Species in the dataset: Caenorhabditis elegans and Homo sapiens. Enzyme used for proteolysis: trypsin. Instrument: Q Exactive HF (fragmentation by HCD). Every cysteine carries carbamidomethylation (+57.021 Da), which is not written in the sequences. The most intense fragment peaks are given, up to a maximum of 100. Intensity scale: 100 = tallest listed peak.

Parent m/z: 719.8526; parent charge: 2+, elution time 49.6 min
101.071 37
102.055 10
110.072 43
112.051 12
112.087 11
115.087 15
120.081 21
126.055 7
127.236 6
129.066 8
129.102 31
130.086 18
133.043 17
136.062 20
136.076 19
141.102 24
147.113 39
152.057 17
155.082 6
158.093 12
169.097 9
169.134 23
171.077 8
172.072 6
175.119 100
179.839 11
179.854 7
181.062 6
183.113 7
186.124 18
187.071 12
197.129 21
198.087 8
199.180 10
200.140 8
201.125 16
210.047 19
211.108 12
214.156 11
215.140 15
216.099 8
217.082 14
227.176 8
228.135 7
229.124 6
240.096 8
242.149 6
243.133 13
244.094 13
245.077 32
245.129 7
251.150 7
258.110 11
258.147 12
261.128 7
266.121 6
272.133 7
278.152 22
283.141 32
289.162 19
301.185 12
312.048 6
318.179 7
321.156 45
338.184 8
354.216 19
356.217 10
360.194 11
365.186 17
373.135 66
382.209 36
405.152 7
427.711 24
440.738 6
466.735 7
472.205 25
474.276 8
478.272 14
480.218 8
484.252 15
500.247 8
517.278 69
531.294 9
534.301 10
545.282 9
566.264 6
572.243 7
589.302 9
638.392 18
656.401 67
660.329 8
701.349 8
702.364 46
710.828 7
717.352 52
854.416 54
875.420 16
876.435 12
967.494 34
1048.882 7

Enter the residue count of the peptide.
Residue count: 12.

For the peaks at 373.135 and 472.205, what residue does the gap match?
The step is 99.070; valine (V) has residue mass 99.068 and matches it.

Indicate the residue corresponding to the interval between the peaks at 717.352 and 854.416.
The gap comes to 137.064. The residue that fits is histidine (H), residue mass 137.059.

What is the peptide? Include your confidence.
DEQVLHGEIENR
Match probability: 99%

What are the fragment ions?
[(175.119, "y1"), (289.162, "y2"), (531.294, "y4"), (660.329, "y5"), (717.352, "y6"), (854.416, "y7"), (427.711, "y7++"), (967.494, "y8"), (484.252, "y8++"), (245.077, "b2"), (373.135, "b3"), (472.205, "b4"), (158.093, "y1-NH3"), (272.133, "y2-NH3"), (589.302, "y10-NH3++"), (217.082, "a2"), (101.071, "immonium Q"), (102.055, "immonium E"), (110.072, "immonium H"), (112.087, "immonium R-NH3")]

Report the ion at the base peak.
m/z 175.119 is y1: the last residue (R), charge 1+.